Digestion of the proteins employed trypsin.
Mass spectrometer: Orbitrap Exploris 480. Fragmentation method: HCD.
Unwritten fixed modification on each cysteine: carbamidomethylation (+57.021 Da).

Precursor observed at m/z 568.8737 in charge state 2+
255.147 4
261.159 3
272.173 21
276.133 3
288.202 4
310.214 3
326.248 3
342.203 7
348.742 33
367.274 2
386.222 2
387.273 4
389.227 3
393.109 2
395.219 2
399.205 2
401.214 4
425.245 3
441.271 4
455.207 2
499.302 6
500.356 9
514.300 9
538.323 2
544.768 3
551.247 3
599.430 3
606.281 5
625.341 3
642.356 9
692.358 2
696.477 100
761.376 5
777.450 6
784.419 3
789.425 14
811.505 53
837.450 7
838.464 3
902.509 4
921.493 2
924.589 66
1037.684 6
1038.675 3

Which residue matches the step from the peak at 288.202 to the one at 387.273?
The difference is 99.071, which corresponds to valine (V), residue mass 99.068.

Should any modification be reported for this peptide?
No, none to report.

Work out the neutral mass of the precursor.
Subtract 1.00728 from the m/z and multiply the result by 2: 1135.733 Da.

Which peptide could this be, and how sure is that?
VLIDPVLVLR
Confidence in the match: almost certain, 99%
Other candidates: none in contention

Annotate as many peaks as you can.
288.202 (y2); 310.214 (PVL internal); 326.248 (b3); 342.203 (LID internal); 348.742 (y6(2+)); 387.273 (y3); 441.271 (b4); 500.356 (y4); 538.323 (b5); 599.430 (y5); 696.477 (y6); 811.505 (y7); 924.589 (y8); 1037.684 (y9)
Further peaks fit a co-eluting peptide: FIDETPVLFQLEPR [z=3] - 261.159 (b2); 272.173 (y2); 401.214 (y3); 514.300 (y4); 606.281 (b5); 642.356 (y5); 789.425 (y6); 902.509 (y7)